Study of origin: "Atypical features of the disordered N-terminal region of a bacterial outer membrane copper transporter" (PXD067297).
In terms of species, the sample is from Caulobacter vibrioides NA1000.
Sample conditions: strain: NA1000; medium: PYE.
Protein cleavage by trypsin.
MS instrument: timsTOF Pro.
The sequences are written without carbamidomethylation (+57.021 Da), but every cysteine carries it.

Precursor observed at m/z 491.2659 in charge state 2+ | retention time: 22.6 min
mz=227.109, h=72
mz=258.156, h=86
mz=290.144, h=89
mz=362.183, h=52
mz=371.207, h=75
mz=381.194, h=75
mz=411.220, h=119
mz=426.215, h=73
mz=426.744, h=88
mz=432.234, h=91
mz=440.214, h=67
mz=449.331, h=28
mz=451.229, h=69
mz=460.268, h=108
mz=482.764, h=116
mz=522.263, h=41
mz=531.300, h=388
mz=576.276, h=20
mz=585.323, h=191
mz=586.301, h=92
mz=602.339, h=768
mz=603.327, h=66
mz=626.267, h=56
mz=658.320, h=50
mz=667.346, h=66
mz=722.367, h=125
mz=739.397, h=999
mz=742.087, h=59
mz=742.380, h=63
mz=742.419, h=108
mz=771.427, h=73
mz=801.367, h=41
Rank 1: EIHAAWVR
Assignment confidence: almost certain, 99%
Not ruled out: n/a
Chemical formula: C45H68N14O11
Mass error: -2.0 ppm
Intensity explained: 60%
From protein: DNA polymerase III subunit epsilon (dnaQ, A0A0H3C3K6)
Location: 211-218
Taxon: Caulobacter vibrioides
Measured neutral mass: 980.517 Da
Ion assignments: 362.183 = b(3)-H2O, 426.744 = y(7)++, 451.229 = b(4), 460.268 = y(3), 522.263 = b(5), 531.300 = y(4), 602.339 = y(5), 722.367 = y(6)-NH3, 739.397 = y(6)